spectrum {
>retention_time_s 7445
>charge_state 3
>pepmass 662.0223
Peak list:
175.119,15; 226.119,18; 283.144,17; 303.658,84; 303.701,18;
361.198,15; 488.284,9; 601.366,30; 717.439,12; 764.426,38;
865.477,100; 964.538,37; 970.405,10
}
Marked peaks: y1 175.119, y4 488.284, y5 601.366, y6 764.426, y7 865.477, y8 964.538, a2 283.144, internal-PQ 226.119
Top hit: FYNGLSPQLVTYIEALR
Estimated confidence: 90%
Mods: none | Formula: C93H142N22O26 | Theoretical neutral mass: 1983.0466 Da | Precursor error: -0.8 ppm | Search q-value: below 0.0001 | Taxon: Streptococcus mutans | Residues whose order the peaks leave open: F1-L9, E14-L16

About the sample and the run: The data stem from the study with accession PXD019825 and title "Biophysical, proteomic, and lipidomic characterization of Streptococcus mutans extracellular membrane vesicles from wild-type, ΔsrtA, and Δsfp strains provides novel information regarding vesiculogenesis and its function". Organism: Streptococcus mutans serotype C. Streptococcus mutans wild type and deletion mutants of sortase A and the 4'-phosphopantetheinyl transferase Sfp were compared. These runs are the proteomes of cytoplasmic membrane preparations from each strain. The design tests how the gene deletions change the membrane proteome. The sample: material: cytoplasmic membrane; medium: Terleckyj defined medium; genotype: wild type. Protein cleavage by trypsin. Acquisition was done on Q Exactive HF.